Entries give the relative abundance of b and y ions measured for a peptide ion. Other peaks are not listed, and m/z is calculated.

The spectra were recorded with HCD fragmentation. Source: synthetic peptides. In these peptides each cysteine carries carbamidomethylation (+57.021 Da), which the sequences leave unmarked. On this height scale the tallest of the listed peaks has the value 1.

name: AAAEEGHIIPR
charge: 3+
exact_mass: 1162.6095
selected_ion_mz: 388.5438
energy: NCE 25
x: [143.0815,175.1190,272.1717,318.2030,346.7137,385.2558,411.2350,475.7563,498.3398,511.2749,546.7935,635.3987,692.4202,821.4628]
y: [0.20,0.03,0.12,0.05,0.07,0.10,0.14,0.14,0.11,1.00,0.31,0.03,0.06,0.06]
label: ["b(2)","y(1)","y(2)","y(5)(2+)","y(6)(2+)","y(3)","y(7)(2+)","y(8)(2+)","y(4)","y(9)(2+)","y(10)(2+)","y(5)","y(6)","y(7)"]

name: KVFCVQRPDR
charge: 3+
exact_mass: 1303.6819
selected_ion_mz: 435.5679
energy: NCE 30
x: [175.1190,228.1707,385.7170,387.1987,465.7323,539.2665,565.7924,588.8008]
y: [0.11,0.02,0.02,0.04,0.09,1.00,0.01,0.81]
label: ["y(1)","b(2)","y(6)(2+)","y(3)","y(7)(2+)","y(8)(2+)","b(9)(2+)","y(9)(2+)"]

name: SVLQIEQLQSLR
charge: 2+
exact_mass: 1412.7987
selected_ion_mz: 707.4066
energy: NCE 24
x: [175.1190,187.1077,288.2030,300.1918,375.2350,428.2504,493.7851,503.2936,541.3344,557.8144,614.3564,616.3777,670.3770,744.4363,798.4356,873.4789,911.5197,986.5629,1039.5782,1114.6215,1126.6102,1227.7056]
y: [0.09,0.27,0.07,0.22,0.36,0.31,0.02,0.30,0.21,0.21,0.56,0.22,0.07,0.30,0.07,1.00,0.10,0.83,0.06,0.36,0.02,0.13]
label: ["y(1)","b(2)","y(2)","b(3)","y(3)","b(4)","y(8)(2+)","y(4)","b(5)","y(9)(2+)","y(10)(2+)","y(5)","b(6)","y(6)","b(7)","y(7)","b(8)","y(8)","b(9)","y(9)","b(10)","y(10)"]

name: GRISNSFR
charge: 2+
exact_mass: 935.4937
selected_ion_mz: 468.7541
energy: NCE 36
x: [175.1190,214.1299,308.1641,322.1874,327.2139,409.2194,414.2459,523.2623,528.2889,610.2944,615.3209,723.3784,762.3893]
y: [0.94,0.25,0.02,0.08,0.03,0.14,0.03,0.20,0.23,1.00,0.48,0.64,0.17]
label: ["y(1)","b(2)","b(6)(2+)","y(2)","b(3)","y(3)","b(4)","y(4)","b(5)","y(5)","b(6)","y(6)","b(7)"]

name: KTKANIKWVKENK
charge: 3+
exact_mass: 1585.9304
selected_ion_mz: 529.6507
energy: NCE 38
x: [147.1128,230.1499,261.1557,390.1983,518.2933,617.3617,656.4090,679.4012,729.9250,803.4410,931.5359]
y: [1.00,0.50,0.75,0.37,0.69,0.62,0.56,0.31,0.75,1.00,0.31]
label: ["y(1)","b(2)","y(2)","y(3)","y(4)","y(5)","b(6)","y(11)(2+)","y(12)(2+)","y(6)","y(7)"]

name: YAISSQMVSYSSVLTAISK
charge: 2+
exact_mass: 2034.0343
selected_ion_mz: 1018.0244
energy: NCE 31
x: [147.1128,234.1448,235.1077,347.2289,348.1918,418.2660,435.2238,519.3137,632.3978,650.3144,731.4662,781.3549,818.4982,880.4233,905.5302,1068.5935,1155.6256,1254.6940,1385.7345,1687.8571]
y: [0.13,0.39,1.00,0.23,0.30,0.27,0.15,0.39,0.33,0.13,0.07,0.15,0.16,0.06,0.30,0.25,0.67,0.36,0.12,0.04]
label: ["y(1)","y(2)","b(2)","y(3)","b(3)","y(4)","b(4)","y(5)","y(6)","b(6)","y(7)","b(7)","y(8)","b(8)","y(9)","y(10)","y(11)","y(12)","y(13)","y(16)"]

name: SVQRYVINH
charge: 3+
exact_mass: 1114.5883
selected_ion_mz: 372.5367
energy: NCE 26
x: [156.0768,187.1077,236.1373,270.1197,383.2037,401.2219,465.2512,471.2674,482.2722,514.7855,634.3307,645.3355]
y: [0.36,0.11,0.01,0.11,0.09,0.05,1.00,0.04,0.03,0.12,0.04,0.02]
label: ["y(1)","b(2)","b(4)(2+)","y(2)","y(3)","y(6)(2+)","y(7)(2+)","b(4)","y(4)","y(8)(2+)","b(5)","y(5)"]

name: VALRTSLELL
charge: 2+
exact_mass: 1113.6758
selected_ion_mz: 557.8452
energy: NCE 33
x: [132.1019,171.1128,245.1860,435.7558,440.2980,628.3777,741.4617,831.4935,870.5043,944.5775,983.5884,1015.6146]
y: [0.15,0.04,0.17,0.03,0.02,0.06,0.17,0.01,1.00,0.04,0.17,0.02]
label: ["y(1)","b(2)","y(2)","b(8)(2+)","b(4)","b(6)","b(7)","y(7)","b(8)","y(8)","b(9)","y(9)"]

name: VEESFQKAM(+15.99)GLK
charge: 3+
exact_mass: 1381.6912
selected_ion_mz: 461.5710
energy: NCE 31
x: [147.1128,229.1183,260.1969,317.2183,332.1965,358.1609,396.2258,445.1929,464.2537,469.7600,513.2761,535.2908,577.7974,642.3187,663.3858,791.4444,938.5128,1025.5448]
y: [0.43,0.68,0.05,0.20,0.08,0.05,0.06,0.03,0.13,0.33,0.72,0.46,0.91,1.00,0.48,0.28,0.14,0.15]
label: ["y(1)","b(2)","y(2)","y(3)","y(6)(2+)","b(3)","y(7)(2+)","b(4)","y(4)","y(8)(2+)","y(9)(2+)","y(5)","y(10)(2+)","y(11)(2+)","y(6)","y(7)","y(8)","y(9)"]

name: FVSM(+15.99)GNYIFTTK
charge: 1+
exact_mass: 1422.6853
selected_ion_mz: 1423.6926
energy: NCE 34
x: [147.1128,247.1441,248.1605,334.1761,349.2082,496.2766,538.2330,609.3607,652.2759,772.4240,815.3392,886.4669,943.4883]
y: [0.12,0.20,0.37,0.15,0.38,1.00,0.08,0.54,0.28,0.30,0.34,0.13,0.19]
label: ["y(1)","b(2)","y(2)","b(3)","y(3)","y(4)","b(5)","y(5)","b(6)","y(6)","b(7)","y(7)","y(8)"]

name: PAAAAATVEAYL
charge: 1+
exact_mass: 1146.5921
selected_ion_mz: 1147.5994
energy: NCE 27
x: [169.0972,240.1343,311.1714,382.2085,453.2456,554.2933,653.3617,782.4043,853.4414,1016.5048]
y: [0.05,0.19,0.40,0.60,0.82,0.64,0.33,0.77,1.00,0.44]
label: ["b(2)","b(3)","b(4)","b(5)","b(6)","b(7)","b(8)","b(9)","b(10)","b(11)"]